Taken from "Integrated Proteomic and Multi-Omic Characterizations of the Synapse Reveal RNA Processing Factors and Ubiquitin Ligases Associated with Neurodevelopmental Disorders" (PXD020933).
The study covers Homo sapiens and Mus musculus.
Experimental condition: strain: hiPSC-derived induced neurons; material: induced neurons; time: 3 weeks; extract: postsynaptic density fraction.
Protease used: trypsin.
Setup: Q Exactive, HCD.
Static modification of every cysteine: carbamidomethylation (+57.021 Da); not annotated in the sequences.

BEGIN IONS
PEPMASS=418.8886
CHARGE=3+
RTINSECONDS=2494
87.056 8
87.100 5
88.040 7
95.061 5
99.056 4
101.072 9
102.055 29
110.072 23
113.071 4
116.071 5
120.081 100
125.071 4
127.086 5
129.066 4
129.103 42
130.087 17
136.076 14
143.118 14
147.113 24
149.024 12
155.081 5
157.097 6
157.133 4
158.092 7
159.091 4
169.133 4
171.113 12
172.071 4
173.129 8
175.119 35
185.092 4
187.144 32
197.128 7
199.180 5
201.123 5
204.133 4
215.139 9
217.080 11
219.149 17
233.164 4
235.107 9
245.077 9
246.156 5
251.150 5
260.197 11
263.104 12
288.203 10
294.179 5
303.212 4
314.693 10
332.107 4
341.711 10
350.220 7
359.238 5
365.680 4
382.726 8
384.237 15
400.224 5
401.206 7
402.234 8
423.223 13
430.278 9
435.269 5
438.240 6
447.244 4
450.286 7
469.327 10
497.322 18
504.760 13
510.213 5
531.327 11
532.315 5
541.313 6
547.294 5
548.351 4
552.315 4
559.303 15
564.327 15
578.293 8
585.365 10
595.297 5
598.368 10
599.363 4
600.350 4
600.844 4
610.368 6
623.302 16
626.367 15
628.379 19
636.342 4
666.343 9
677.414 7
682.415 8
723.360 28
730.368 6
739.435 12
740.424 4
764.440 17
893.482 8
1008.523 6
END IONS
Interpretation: VFDESLNFRK, almost certain
Modified residues: none; Formula: C57H87N15O17; Measured neutral mass: 1253.644 Da
Annotated peaks:
immonium F 120.081
y1-H2O 129.103
immonium E 102.055
y1 147.113
y6 764.440
a2 219.149
y1-NH3 130.087
y4 564.327
y8²⁺ 504.760
immonium N 87.056
y9²⁺ 578.293
y6²⁺ 382.726
y7 893.482
y5 677.414
immonium D 88.040
y3 450.286
y7-H2O²⁺ 438.240
y8 1008.523
y4-NH3 547.294
int. DES 332.107
y2 303.212
y7²⁺ 447.244